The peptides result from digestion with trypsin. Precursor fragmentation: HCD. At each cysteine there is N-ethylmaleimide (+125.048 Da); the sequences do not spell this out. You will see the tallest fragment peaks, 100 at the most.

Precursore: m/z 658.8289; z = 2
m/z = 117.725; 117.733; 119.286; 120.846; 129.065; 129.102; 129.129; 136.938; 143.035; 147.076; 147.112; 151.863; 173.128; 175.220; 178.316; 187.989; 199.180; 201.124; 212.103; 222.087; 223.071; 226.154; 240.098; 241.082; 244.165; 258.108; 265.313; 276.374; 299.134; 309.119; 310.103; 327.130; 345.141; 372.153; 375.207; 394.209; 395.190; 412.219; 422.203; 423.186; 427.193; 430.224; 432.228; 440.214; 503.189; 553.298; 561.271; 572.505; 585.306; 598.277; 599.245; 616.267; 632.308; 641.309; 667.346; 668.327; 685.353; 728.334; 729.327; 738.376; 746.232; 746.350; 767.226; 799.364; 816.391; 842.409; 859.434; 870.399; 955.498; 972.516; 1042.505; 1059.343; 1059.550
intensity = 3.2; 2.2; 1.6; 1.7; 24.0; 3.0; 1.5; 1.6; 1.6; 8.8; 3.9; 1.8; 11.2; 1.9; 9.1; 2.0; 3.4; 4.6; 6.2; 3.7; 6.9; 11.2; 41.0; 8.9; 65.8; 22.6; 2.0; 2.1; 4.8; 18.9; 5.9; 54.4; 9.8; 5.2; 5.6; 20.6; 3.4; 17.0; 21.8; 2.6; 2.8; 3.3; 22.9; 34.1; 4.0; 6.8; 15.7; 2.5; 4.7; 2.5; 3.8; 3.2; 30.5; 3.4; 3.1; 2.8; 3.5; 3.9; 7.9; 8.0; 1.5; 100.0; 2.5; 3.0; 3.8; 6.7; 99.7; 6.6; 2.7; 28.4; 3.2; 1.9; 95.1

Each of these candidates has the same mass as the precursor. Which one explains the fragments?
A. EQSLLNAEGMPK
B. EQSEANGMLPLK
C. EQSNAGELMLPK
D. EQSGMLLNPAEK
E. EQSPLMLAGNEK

(A)
b and y ions matched: 14 for A, 5 for B, 6 for C, 5 for D and 5 for E.

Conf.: 99%
Peak labels: {"129.102": "y1-H2O+", "147.112": "y1+", "173.128": "internal-SL-CO", "201.124": "internal-SL", "226.154": "y2-H2O+", "240.098": "b2-H2O+", "241.082": "b2-NH3+", "244.165": "y2+", "258.108": "b2+", "327.130": "b3-H2O+", "345.141": "b3+", "372.153": "internal-NAEG", "375.207": "y3+", "430.224": "y8++", "432.228": "y4+", "440.214": "b4-H2O+", "553.298": "b5-H2O+", "561.271": "y5+", "585.306": "y11-H2O++", "632.308": "y6+", "667.346": "b6-H2O+", "668.327": "b6-NH3+", "685.353": "b6+", "728.334": "y7-H2O+", "729.327": "y7-NH3+", "738.376": "b7-H2O+", "746.350": "y7+", "842.409": "y8-NH3+", "859.434": "y8+", "955.498": "y9-NH3+", "972.516": "y9+", "1059.550": "y10+"}